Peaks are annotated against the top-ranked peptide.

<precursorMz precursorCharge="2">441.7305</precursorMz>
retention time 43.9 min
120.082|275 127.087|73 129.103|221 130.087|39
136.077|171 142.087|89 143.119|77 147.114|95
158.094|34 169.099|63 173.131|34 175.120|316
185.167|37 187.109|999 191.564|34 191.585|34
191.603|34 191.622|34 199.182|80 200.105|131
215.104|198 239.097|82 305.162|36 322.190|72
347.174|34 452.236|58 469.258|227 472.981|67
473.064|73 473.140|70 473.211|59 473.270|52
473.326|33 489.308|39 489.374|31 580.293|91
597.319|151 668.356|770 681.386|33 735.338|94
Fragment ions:
* 175.120 = y1
* 322.190 = y2
* 469.258 = y3
* 597.319 = y4
* 668.356 = y5
* 215.104 = b2
* 158.094 = y1-NH3
* 305.162 = y2-NH3
* 452.236 = y3-NH3
* 580.293 = y4-NH3
* 187.109 = a2
* 200.105 = int. AQ
* 347.174 = int. AQF
* 120.082 = immonium F
Top candidate: DVAQFFR (0.99)
Formula: C41H59N11O11
Calculated monoisotopic mass: 881.4396 Da
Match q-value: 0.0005
Measured neutral mass: 881.446 Da
Order not shown by the fragments: D1-V2

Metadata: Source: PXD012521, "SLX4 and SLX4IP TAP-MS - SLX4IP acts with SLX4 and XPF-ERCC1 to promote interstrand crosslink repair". Sampled organism(s): Homo sapiens. Sample conditions: strain: HEK293T; material: cells; treatment: untreated; extract: tandem affinity purification (streptavidin and S-protein beads). The peptides come from proteins digested with trypsin. Instrument: Q Exactive (fragmentation by HCD).